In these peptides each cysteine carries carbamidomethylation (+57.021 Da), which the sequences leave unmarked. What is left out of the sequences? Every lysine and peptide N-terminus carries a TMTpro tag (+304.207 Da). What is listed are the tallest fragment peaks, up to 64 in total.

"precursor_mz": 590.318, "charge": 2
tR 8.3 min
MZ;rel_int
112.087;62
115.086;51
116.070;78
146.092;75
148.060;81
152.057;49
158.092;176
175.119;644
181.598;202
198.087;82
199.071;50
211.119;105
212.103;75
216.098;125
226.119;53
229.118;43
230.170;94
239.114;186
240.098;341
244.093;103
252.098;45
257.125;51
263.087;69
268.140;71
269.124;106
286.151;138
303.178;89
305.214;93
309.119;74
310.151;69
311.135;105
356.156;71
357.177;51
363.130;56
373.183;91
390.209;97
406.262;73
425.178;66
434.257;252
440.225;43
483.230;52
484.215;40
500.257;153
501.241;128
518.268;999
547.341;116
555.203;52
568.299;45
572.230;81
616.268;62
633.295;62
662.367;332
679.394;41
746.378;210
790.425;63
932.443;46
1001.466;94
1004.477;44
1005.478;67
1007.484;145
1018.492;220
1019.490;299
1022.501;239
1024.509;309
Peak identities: y4 = 518.268, y1 = 175.119, b3 = 662.367, b1 = 434.257, y6 = 746.378, y1-NH3 = 158.092, y4-H2O = 500.257, y2-NH3 = 286.151, y4-NH3 = 501.241, internal QS = 216.098, b2 = 547.341, internal DQ = 244.093, y3 = 390.209, tag ion = 305.214, y3-NH3 = 373.183, y2 = 303.178, internal QS-H2O = 198.087, a1 = 406.262, b4 = 790.425, y5 = 633.295, y5-NH3 = 616.268, imm. R-NH3 = 112.087, internal LDQ = 357.177, internal LD = 229.118
Assignment: ELDQSQR [99%]
PTMs: only the fixed ones
Chemical formula: C42[13C]7H83N13[15N]2O18
Monoisotopic mass: 1178.6216 Da
Intensity explained: 51%
Bonds covered: 6 of 6
Source protein: Na(+)/H(+) exchange regulatory cofactor NHE-RF3 (Pdzk1, Q9JIL4)
Location: 104-110
Measured neutral mass: 1178.621 Da
Stretches of unproven order: none

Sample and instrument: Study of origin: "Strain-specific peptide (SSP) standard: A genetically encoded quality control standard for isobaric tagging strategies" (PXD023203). Species of origin: Mus musculus. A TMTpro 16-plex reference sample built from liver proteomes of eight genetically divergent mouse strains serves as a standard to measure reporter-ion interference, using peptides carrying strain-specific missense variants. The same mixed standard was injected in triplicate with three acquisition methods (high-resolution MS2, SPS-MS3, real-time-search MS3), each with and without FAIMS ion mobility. Recorded for this sample: material: liver; mixed channels: liver from 8 mouse strains (129S1/SvImJ, A/J, C57BL/6J, CAST/EiJ, NOD/ShiLtJ, NZO/HlLtJ, PWK/PhJ, WSB/EiJ). Proteolysis was carried out with trypsin. Fragment spectra were generated by HCD and measured on Orbitrap Eclipse.